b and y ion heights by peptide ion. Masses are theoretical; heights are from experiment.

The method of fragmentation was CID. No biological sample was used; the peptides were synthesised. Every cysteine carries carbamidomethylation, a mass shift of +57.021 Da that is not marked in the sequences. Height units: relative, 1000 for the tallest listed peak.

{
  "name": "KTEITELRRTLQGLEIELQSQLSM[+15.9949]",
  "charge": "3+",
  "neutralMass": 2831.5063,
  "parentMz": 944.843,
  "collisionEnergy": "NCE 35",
  "peaks": [[366.169,40,"y(3)"],[494.228,20,"y(4)"],[564.330,10,"b(9)^2"],[581.260,40,"y(5)"],[671.396,30,"b(11)^2"],[702.367,30,"b(6)"],[709.319,40,"y(6)"],[735.425,90,"b(12)^2"],[763.936,20,"b(13)^2"],[815.451,20,"b(7)"],[820.478,130,"b(14)^2"],[822.403,60,"y(7)"],[884.999,400,"b(15)^2"],[971.552,10,"b(8)"],[1006.063,310,"b(17)^2"],[1009.539,20,"y(17)^2"],[1062.605,280,"b(18)^2"],[1064.529,50,"y(9)"],[1066.081,80,"y(18)^2"],[1126.634,570,"b(19)^2"],[1127.653,190,"b(9)"],[1130.602,60,"y(19)^2"],[1170.150,200,"b(20)^2"],[1181.126,60,"y(20)^2"],[1193.572,20,"y(10)"],[1234.179,940,"b(21)^2"],[1237.668,30,"y(21)^2"],[1290.721,1000,"b(22)^2"],[1302.189,120,"y(22)^2"],[1334.237,490,"b(23)^2"],[1352.713,660,"y(23)^2"],[1363.677,10,"y(12)"]]
}

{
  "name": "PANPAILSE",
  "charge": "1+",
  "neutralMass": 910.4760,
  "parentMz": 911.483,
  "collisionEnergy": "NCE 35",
  "peaks": [[283.140,100,"b(3)"],[380.193,20,"b(4)"],[451.230,170,"b(5)"],[564.314,810,"b(6)"],[629.350,540,"y(6)"],[677.398,1000,"b(7)"],[743.393,100,"y(7)"],[764.430,500,"b(8)"],[814.430,40,"y(8)"]]
}

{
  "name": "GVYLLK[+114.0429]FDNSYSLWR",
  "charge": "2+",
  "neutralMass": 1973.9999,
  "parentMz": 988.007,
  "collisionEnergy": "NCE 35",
  "peaks": [[320.160,120,"b(3)"],[361.198,180,"y(2)"],[433.245,220,"b(4)"],[463.230,30,"y(7)^2"],[468.271,30,"b(7)^2"],[474.282,110,"y(3)"],[520.743,20,"y(8)^2"],[525.785,30,"b(8)^2"],[546.329,150,"b(5)"],[561.314,320,"y(4)"],[582.806,30,"b(9)^2"],[594.278,20,"y(9)^2"],[626.322,40,"b(10)^2"],[715.347,200,"y(10)^2"],[724.378,230,"y(5)"],[751.370,30,"b(12)^2"],[771.889,210,"y(11)^2"],[788.466,540,"b(6)"],[807.912,20,"b(13)^2"],[811.410,280,"y(6)"],[828.431,290,"y(12)^2"],[900.951,120,"b(14)^2"],[909.962,260,"y(13)^2"],[925.453,490,"y(7)"],[935.535,410,"b(7)"],[959.497,160,"y(14)^2"],[1040.480,530,"y(8)"],[1050.562,250,"b(8)"],[1164.605,90,"b(9)"],[1187.548,1000,"y(9)"],[1251.637,60,"b(10)"],[1414.700,200,"b(11)"],[1429.686,420,"y(10)"],[1501.732,70,"b(12)"],[1542.770,140,"y(11)"],[1614.816,130,"b(13)"],[1655.854,40,"y(12)"],[1800.896,130,"b(14)"]]
}